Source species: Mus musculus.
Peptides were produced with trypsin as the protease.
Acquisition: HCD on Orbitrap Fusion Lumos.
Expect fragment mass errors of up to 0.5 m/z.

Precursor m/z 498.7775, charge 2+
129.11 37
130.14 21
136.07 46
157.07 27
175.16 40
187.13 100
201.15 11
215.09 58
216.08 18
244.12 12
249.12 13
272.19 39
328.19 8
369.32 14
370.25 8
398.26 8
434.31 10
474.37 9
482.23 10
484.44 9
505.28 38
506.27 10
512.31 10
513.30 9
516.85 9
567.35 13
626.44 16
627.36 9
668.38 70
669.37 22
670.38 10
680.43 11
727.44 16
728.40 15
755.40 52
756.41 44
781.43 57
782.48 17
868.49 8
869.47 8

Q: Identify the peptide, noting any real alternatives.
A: KLKDSYSR
Posterior probability: 99%
Lower-ranked matches: none found

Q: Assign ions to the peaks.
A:
- 755.40: y(6)
- 136.07: immonium Y
- 175.16: y(1)
- 157.07: y(1)-18
- 244.12: y(2)-18
- 512.31: y(4)
- 868.49: y(7)

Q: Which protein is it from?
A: Small ubiquitin-related modifier (4933411G06Rik, Q9D466), residues 45 to 52.

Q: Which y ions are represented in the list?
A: y1, y4, y6 and y7.